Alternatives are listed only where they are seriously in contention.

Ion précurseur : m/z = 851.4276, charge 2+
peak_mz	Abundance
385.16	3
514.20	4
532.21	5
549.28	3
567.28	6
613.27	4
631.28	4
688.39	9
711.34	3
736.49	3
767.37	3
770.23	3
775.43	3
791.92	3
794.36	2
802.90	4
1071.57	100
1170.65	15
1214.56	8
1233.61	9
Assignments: {"385.16": "b4-18", "514.20": "b5-18", "532.21": "b5", "567.28": "b6-64", "613.27": "b6-18", "631.28": "b6", "688.39": "y6", "775.43": "y7", "1071.57": "y10", "1170.65": "y11"}
Likeliest peptide: M[+15.9949]GPTEVPAQSPETTIK, 0.90
Formula: C72H120N18O27S | Precursor mass error: +6.8 ppm | Cleavages seen: 4 of 15 | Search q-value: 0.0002 | Neutral mass: 1700.841 Da | Order not shown by the fragments: M1-E5, P7-Q9, P11-K16

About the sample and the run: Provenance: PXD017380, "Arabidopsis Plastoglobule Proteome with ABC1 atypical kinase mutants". The sample was taken from Arabidopsis thaliana. The sample: strain: Col-0; time: 2.5 weeks growth; medium: soil, 16 hour photoperiod. The proteins had been digested by trypsin. The experiment used Q Exactive as its mass spectrometer.